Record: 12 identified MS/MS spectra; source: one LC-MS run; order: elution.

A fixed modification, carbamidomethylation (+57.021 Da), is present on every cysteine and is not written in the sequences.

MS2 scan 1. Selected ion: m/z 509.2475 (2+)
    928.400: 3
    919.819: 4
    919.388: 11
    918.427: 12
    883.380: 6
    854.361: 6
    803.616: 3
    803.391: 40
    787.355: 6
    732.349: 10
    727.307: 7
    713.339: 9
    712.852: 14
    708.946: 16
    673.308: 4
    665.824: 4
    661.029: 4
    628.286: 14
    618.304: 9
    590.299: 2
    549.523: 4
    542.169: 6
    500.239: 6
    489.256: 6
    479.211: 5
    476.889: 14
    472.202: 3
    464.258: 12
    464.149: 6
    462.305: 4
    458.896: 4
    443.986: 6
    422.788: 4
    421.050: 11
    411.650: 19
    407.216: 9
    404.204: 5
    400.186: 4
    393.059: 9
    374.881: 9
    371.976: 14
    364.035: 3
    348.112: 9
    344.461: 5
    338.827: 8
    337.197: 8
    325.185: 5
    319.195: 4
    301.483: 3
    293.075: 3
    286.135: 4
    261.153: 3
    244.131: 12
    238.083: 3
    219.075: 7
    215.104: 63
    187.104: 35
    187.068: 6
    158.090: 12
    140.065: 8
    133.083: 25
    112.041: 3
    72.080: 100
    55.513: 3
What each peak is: y2 at 261.153, y5 at 618.304, y6 at 732.349, y7 at 803.391, y8 at 918.427, b2 at 215.104, b3 at 286.135, b4 at 400.186, y2-NH3 at 244.131, b8-NH3 at 854.361, a2 at 187.104, parent-H2O++ at 500.239, internal NEEV at 472.202, immonium V at 72.080
Best candidate: VDANEEVNK - strong, 95%
Error: +2.9 ppm
Matched intensity: 45%
Backbone bonds with an ion: 5 of 8

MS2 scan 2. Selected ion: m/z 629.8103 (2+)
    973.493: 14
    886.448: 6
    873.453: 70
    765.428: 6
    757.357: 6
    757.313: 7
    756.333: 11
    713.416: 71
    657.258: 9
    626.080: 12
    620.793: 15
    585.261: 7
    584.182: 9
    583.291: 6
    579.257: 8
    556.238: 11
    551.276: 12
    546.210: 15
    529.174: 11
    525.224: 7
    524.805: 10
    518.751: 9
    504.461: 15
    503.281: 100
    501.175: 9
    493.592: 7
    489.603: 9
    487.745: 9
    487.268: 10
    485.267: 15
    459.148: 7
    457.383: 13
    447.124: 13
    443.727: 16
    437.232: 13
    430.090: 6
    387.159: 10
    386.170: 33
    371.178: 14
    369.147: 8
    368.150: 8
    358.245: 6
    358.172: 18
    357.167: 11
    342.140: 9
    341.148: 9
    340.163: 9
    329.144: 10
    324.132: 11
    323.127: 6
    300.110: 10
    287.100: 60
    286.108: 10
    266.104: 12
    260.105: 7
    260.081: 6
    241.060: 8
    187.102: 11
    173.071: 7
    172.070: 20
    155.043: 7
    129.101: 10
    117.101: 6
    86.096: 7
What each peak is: y5 at 503.281, y7 at 713.416, y8 at 873.453, y8++ at 437.232, b2 at 172.070, b3 at 287.100, b4 at 386.170, b7 at 756.333, y1-H2O at 129.101, y5-H2O at 485.267, b2-NH3 at 155.043, b4-H2O at 368.150, b4-NH3 at 369.147, b5-NH3 at 529.174, a4 at 358.172, parent-H2O++ at 620.793, internal VC at 260.105, internal NDV at 329.144, internal CPI at 371.178, immonium L/I at 86.096, b2 isotope at 173.071
Best candidate: GNDVCPIPGTTK - strong, 90%
Error: +2.9 ppm
Matched intensity: 56%
Backbone bonds with an ion: 5 of 11

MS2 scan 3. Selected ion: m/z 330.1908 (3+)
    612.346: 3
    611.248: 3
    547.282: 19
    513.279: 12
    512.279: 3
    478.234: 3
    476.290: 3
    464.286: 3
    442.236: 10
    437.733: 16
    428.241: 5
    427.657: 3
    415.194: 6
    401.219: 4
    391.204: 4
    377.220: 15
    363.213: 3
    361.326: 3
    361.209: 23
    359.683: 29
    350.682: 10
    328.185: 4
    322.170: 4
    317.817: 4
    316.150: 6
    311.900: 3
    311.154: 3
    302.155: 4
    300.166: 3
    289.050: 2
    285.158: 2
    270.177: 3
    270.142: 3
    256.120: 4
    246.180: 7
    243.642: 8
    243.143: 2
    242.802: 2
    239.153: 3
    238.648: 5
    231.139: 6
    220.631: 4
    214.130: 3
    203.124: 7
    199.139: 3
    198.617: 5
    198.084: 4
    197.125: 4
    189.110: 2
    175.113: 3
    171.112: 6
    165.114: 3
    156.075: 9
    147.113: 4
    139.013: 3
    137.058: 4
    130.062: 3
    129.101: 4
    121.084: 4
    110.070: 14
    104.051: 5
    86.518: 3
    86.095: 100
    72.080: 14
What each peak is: y1 at 147.113, y2 at 246.180, y3 at 377.220, y4 at 476.290, y4++ at 238.648, b2 at 214.130, b4 at 442.236, b5 at 513.279, b6 at 612.346, y1-H2O at 129.101, b3-H2O++ at 156.075, internal AV at 171.112, internal AVM at 302.155, internal AVMV at 401.219, immonium V at 72.080, immonium L/I at 86.095, immonium M at 104.051
Best candidate: GRDLAVMVK - very strong, 98%
Error: -3.0 ppm
Matched intensity: 44%
Backbone bonds with an ion: 6 of 8

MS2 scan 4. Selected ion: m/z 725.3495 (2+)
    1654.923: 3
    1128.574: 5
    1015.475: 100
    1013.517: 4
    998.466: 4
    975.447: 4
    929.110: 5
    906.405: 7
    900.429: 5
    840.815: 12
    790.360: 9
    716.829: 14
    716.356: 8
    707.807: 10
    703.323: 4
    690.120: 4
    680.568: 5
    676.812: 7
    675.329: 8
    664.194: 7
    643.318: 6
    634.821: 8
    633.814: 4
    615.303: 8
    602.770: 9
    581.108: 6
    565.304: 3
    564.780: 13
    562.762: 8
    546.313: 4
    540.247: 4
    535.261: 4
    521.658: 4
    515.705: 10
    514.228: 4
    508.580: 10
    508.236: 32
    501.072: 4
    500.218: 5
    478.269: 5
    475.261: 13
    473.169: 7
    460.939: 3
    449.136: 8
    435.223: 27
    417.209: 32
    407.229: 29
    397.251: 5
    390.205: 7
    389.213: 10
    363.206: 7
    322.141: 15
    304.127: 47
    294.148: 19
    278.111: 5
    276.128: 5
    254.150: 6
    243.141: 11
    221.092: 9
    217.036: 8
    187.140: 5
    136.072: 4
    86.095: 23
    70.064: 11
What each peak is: y5 at 475.261, y7 at 675.329, y8 at 790.360, y10 at 1015.475, y10++ at 508.236, y11 at 1128.574, y11++ at 564.780, y12++ at 615.303, b2 at 221.092, b3 at 322.141, b4 at 435.223, b9 at 975.447, y9-H2O at 900.429, y10-NH3 at 998.466, y13-H2O++ at 634.821, b3-H2O at 304.127, b4-H2O at 417.209, b6-NH3 at 643.318, a3 at 294.148, a4 at 407.229, parent-H2O++ at 716.356, parent-NH3++ at 716.829, immonium P at 70.064, immonium L/I at 86.095
Best candidate: YGTLPQDEASAAAR - strong, 90%
Error: -3.5 ppm
Matched intensity: 65%
Backbone bonds with an ion: 6 of 13

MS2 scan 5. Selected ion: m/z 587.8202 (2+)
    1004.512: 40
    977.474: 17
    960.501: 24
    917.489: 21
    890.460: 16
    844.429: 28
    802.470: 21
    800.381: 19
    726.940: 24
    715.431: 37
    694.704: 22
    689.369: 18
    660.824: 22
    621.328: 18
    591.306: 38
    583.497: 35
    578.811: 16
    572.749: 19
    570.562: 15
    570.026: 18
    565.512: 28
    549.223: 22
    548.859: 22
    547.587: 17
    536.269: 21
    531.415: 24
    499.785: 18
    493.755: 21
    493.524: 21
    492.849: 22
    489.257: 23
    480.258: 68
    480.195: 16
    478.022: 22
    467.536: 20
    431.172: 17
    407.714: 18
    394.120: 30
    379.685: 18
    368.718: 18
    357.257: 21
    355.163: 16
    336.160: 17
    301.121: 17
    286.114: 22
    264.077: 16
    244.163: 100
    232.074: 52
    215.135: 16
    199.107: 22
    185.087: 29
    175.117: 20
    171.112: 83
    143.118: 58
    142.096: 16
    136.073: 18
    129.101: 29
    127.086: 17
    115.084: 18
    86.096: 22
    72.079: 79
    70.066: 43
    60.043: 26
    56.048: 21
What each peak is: y2 at 244.163, y7 at 715.431, y8 at 802.470, y9 at 917.489, y10 at 1004.512, b2 at 171.112, y1-H2O at 129.101, y10-H2O++ at 493.755, b4-H2O at 355.163, b9-H2O at 800.381, a2 at 143.118, parent-H2O++ at 578.811, immonium S at 60.043, immonium P at 70.066, immonium L/I at 86.096
Best candidate: GLSDSGITSIPK - strong, 90%
Error: +1.5 ppm
Matched intensity: 32%
Backbone bonds with an ion: 5 of 11

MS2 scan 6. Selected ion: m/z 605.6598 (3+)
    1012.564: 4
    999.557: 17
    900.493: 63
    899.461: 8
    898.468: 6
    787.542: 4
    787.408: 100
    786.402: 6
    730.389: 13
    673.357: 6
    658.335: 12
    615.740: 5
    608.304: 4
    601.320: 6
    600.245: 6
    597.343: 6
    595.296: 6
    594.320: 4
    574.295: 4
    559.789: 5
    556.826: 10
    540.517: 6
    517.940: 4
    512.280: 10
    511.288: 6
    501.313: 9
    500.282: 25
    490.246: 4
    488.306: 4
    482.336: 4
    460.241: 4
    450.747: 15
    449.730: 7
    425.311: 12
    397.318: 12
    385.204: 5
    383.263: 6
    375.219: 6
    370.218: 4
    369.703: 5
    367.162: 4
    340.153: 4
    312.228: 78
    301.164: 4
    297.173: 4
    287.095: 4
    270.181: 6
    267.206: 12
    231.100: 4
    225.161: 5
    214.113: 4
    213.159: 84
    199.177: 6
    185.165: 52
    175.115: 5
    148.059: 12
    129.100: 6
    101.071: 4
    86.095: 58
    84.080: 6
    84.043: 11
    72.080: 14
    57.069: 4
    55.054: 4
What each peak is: y1 at 148.059, y3 at 375.219, y5 at 601.320, y5++ at 301.164, y6 at 658.335, y7 at 786.402, b3-H2O at 340.153, b8-H2O at 898.468, b8-NH3 at 899.461, b8-H2O++ at 449.730, a2 at 231.100, immonium V at 72.080, immonium E-H2O at 84.043, immonium K-NH3 at 84.080, immonium L/I at 86.095, immonium Q at 101.071
Best candidate: EEVKPVFSLQGPEKVE - strong, 90%
Error: +6.3 ppm
Matched intensity: 20%
Backbone bonds with an ion: 5 of 15

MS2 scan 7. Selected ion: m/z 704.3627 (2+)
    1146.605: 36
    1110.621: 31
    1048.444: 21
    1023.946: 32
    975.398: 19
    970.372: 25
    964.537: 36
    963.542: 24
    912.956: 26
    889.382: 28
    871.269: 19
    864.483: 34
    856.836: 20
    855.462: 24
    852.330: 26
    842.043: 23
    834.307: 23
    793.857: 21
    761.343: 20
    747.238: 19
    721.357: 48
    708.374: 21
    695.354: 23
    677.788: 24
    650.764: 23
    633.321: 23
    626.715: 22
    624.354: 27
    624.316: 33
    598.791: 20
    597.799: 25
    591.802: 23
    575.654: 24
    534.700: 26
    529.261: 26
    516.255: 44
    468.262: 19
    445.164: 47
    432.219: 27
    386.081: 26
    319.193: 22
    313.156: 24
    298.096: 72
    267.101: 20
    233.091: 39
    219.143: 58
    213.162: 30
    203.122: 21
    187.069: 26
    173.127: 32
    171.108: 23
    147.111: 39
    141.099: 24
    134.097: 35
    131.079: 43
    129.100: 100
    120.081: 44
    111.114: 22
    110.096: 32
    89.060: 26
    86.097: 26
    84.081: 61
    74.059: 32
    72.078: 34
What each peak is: y1 at 147.111, y3 at 319.193, y8 at 864.483, y9 at 963.542, y10 at 1110.621, y11++ at 624.354, b2 at 298.096, b3 at 445.164, y1-H2O at 129.100, parent-H2O++ at 695.354, immonium V at 72.078, immonium T at 74.059, immonium K-NH3 at 84.081, immonium L/I at 86.097, immonium F at 120.081
Best candidate: CHFVGIDIFTAK - very strong, 99%
Error: +6.5 ppm
Matched intensity: 32%
Backbone bonds with an ion: 6 of 11

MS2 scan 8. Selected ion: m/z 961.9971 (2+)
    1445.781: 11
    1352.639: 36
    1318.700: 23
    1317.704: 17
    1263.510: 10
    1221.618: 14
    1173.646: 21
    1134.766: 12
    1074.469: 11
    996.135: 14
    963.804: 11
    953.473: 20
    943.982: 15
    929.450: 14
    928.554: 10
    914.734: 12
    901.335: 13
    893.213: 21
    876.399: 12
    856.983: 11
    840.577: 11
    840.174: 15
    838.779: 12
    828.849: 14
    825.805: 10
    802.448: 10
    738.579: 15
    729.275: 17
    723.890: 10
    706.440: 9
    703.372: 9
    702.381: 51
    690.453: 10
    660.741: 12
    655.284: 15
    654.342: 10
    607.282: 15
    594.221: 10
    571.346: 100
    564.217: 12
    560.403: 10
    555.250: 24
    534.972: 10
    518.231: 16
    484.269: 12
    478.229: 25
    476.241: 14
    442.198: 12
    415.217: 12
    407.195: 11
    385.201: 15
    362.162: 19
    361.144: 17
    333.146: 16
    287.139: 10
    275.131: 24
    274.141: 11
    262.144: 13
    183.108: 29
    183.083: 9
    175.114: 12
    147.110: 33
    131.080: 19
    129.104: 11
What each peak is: y2 at 262.144, y5 at 571.346, y6 at 702.381, y8 at 928.554, y11 at 1173.646, y13 at 1317.704, y14 at 1445.781, b4 at 407.195, b5 at 478.229, b13 at 1221.618, b14 at 1352.639, b10-H2O at 876.399, a2 at 129.104, parent-NH3++ at 953.473, y13 isotope at 1318.700
Best candidate: VGYSAQGSGSTLIMPVLDK - strong, 90%
Error: -1.2 ppm
Matched intensity: 35%
Backbone bonds with an ion: 8 of 18

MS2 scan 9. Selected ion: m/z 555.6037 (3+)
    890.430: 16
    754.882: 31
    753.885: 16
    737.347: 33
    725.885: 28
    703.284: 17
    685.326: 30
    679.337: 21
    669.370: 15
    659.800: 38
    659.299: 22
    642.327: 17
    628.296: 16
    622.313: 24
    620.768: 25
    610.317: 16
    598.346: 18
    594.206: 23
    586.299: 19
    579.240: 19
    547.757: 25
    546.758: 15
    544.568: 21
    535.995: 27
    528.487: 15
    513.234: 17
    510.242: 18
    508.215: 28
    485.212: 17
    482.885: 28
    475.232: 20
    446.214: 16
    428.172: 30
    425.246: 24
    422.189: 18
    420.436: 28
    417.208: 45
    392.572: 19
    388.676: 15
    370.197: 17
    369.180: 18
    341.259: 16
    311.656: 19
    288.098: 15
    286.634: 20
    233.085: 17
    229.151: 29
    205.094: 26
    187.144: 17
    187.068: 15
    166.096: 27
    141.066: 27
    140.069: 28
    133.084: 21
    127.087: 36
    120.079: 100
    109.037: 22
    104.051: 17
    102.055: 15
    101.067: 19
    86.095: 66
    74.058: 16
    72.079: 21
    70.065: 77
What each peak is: y3 at 475.232, y4 at 622.313, y4++ at 311.656, y5 at 679.337, y7++ at 417.208, y8 at 890.430, y9++ at 510.242, y13++ at 659.299, immonium P at 70.065, immonium L/I at 86.095, immonium E at 102.055, immonium F at 120.079
Best candidate: LSFPGSGEGPGGFWNR - strong, 90%
Error: +9.0 ppm
Matched intensity: 28%
Backbone bonds with an ion: 7 of 15

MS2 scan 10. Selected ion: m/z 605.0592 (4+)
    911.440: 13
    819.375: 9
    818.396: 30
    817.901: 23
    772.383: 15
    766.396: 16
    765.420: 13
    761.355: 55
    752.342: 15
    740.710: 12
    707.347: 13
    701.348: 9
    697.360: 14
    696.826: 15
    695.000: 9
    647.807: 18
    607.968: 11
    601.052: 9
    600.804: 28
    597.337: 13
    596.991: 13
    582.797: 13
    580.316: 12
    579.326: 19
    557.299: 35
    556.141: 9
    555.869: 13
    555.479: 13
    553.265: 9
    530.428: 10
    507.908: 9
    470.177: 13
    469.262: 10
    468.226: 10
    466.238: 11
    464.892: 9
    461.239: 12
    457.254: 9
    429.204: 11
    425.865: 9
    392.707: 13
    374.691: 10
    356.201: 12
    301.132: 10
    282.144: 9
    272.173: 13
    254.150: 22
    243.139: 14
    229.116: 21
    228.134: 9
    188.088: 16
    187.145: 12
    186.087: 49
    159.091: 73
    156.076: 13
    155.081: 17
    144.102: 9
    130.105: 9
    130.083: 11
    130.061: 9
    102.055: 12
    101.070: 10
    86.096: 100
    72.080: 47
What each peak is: y5 at 557.299, y12++ at 696.826, y12+++ at 464.892, y13++ at 761.355, y13+++ at 507.908, y14++ at 817.901, b6 at 597.337, y13-H2O++ at 752.342, b3-NH3 at 282.144, b5-H2O at 466.238, b6-H2O at 579.326, b6-NH3 at 580.316, b7-NH3 at 766.396, a1 at 101.070, parent-NH3++++ at 600.804, internal AN at 186.087, internal NL at 228.134, internal EV at 229.116, immonium V at 72.080, immonium L/I at 86.096, immonium E at 102.055, immonium W at 159.091, parent-NH3++++ isotope at 601.052, y14++ isotope at 818.396
Best candidate: QAVANLWIEVEAHHFDPNAQK - strong, 90%
Error: +6.3 ppm
Matched intensity: 57%
Backbone bonds with an ion: 5 of 20

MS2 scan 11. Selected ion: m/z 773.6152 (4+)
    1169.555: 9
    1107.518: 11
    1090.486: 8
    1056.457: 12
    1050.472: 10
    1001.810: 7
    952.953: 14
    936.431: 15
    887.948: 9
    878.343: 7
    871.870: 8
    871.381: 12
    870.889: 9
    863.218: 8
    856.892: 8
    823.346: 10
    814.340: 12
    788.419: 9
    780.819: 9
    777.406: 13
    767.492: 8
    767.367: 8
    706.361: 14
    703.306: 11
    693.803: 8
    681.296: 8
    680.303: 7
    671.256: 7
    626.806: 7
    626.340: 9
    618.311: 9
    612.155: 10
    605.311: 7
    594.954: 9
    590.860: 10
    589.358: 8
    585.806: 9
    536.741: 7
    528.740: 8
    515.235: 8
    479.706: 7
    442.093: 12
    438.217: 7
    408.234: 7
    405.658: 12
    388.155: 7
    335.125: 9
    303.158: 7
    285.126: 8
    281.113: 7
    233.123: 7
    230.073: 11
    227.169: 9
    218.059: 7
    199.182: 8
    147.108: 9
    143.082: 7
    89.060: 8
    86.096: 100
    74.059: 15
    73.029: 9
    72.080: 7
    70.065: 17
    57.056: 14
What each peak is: y1++ at 74.059, y5 at 605.311, y5++ at 303.158, y6 at 706.361, y7 at 777.406, y10 at 1107.518, b8 at 1056.457, b8++ at 528.740, b9 at 1169.555, b11++ at 693.803, b14++ at 823.346, b16++ at 936.431, b18++ at 1050.472, y10-NH3 at 1090.486, y18-H2O++ at 952.953, b14-H2O++ at 814.340, b15-H2O++ at 870.889, internal GC at 218.059, immonium V at 72.080, immonium L/I at 86.096
Best candidate: LHFHDCFVIGCDGSLLLDNTATIESEK - strong, 90%
Error: -3.5 ppm
Matched intensity: 44%
Backbone bonds with an ion: 11 of 26

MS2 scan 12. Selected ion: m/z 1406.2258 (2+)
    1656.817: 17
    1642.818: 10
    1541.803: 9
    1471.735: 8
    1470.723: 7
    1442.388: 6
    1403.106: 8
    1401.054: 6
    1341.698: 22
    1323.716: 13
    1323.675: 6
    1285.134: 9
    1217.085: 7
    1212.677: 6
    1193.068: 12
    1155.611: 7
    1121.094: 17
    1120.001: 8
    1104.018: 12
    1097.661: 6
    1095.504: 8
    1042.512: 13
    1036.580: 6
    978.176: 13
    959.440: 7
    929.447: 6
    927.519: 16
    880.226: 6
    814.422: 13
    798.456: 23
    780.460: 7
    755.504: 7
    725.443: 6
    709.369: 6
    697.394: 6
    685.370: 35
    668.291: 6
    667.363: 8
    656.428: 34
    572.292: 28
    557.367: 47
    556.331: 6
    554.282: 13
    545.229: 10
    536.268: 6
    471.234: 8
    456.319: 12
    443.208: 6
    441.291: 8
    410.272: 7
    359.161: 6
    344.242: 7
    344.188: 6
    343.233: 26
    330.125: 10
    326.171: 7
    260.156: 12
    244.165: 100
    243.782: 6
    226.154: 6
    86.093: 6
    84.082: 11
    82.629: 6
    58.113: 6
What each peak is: y2 at 244.165, y3 at 343.233, y4 at 456.319, y5 at 557.367, y6 at 656.428, y7 at 755.504, y10 at 1097.661, y11 at 1212.677, y14 at 1541.803, y15 at 1656.817, b5 at 572.292, b6 at 685.370, b7 at 798.456, b8 at 927.519, b9 at 1042.512, b10 at 1155.611, b12 at 1341.698, b13 at 1470.723, y2-H2O at 226.154, y12-H2O at 1323.716, b5-H2O at 554.282, b6-H2O at 667.363, b7-H2O at 780.460, b12-H2O at 1323.675, immonium K-NH3 at 84.082, immonium L/I at 86.093, b13 isotope at 1471.735
Best candidate: LDITELLEDLDAEEDENVVVTLVPK - very strong, 99%
Error: +1.6 ppm
Matched intensity: 62%
Backbone bonds with an ion: 17 of 24

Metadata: The sample originates from Morus alba. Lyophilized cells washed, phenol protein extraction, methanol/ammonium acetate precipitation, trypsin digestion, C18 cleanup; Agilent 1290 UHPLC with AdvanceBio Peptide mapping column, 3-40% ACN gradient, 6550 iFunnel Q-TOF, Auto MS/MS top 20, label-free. Sample details: material: suspension culture cells; extract: total protein, phenol extraction, tryptic digest. The protease here was trypsin. Instrument used: 6550 iFunnel Q-TOF LC/MS. Fragmentation used: CID.